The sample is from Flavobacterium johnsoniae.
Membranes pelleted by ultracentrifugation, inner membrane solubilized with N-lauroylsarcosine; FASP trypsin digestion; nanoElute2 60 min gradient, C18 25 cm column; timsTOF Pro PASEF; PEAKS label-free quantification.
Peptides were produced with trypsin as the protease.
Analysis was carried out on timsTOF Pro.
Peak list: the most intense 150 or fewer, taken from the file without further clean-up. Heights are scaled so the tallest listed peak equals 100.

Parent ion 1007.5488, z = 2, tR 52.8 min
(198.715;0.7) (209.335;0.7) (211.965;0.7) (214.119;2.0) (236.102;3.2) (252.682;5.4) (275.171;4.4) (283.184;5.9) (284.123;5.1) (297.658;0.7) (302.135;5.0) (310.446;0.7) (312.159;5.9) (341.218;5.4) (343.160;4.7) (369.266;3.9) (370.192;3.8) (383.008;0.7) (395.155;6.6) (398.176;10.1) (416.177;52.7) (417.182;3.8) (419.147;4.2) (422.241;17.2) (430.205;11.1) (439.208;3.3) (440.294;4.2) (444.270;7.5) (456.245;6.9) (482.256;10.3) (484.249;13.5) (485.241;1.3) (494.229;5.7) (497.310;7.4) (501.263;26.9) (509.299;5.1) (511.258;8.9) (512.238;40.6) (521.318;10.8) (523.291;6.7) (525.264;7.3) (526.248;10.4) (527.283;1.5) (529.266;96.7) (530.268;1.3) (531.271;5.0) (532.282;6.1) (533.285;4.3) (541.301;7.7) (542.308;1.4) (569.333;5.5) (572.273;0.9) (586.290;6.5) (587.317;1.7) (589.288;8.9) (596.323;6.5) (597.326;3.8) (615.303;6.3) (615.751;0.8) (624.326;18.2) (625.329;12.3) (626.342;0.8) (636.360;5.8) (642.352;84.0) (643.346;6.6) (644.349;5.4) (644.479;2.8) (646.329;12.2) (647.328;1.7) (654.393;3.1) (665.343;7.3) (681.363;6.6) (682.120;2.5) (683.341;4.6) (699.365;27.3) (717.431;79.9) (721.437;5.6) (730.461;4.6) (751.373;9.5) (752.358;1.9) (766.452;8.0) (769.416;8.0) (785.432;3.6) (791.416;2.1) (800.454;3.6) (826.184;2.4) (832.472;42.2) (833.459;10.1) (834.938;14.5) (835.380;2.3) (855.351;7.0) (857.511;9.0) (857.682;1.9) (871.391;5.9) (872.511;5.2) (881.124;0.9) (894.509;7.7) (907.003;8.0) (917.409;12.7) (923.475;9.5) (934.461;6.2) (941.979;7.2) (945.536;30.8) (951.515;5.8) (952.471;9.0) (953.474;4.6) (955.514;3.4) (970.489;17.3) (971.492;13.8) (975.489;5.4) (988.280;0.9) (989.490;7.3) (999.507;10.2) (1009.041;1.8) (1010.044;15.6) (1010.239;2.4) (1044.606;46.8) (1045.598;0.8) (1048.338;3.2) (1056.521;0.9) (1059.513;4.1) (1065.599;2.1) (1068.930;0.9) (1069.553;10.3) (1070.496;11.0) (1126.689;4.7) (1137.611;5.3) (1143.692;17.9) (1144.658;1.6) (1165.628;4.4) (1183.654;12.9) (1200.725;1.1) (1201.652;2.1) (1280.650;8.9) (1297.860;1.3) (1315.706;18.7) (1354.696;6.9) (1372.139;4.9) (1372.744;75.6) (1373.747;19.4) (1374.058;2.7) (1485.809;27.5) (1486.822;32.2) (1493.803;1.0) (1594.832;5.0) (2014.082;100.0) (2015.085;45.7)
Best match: DSVNIIGN[+0.9840]GVVIDPVVFQK (probable, 95%)
Mods: deamidation on N8
Formula: C91H148N22O29
Calculated mass: 2013.0783 Da
Error: +2.4 ppm
Bond coverage: 13 of 18
Source protein: Adenylosuccinate synthetase (purA, A5FHR3)
Protein positions: 63-81
Observed mass: 2013.083 Da
Order not fixed by the main ion series: D1-V3, N8-G9, P14-V15, Q18-K19
Marked peaks: 275.171: y2 +QK, 422.241: y3 +F, 521.318: y4 +V, 717.431: y6 +PV, 832.472: y7 +D, 945.536: y8 +I, 1044.606: y9 +V, 1143.692: y10 +V, 1315.706: y12 +N[+0.9840]G, 1372.744: y13 +G, 1485.809: y14 +I, 302.135: b3 +DSV, 416.177: b4 +N, 529.266: b5 +I, 642.352: b6 +I, 699.365: b7 +G, 970.489: b10 +N[+0.9840]GV, 1069.553: b11 +V, 1493.803: b15, 1183.654: y11-NH3, 284.123: b3-H2O, 511.258: b5-H2O, 512.238: b5-NH3, 624.326: b6-H2O, 681.363: b7-H2O, 952.471: b10-H2O, 1165.628: b12-NH3, 1280.650: b13-NH3, 2014.082: parent, 214.119: VN internal, 341.218: NII internal, 343.160: IGN[+0.9840]G internal, 417.182: b4 isotope, 530.268: b5 isotope, 625.329: b6-H2O isotope, 953.474: b10-H2O isotope, 971.492: b10 isotope, 1373.747: y13 isotope, 1486.822: y14 isotope, 2015.085: parent isotope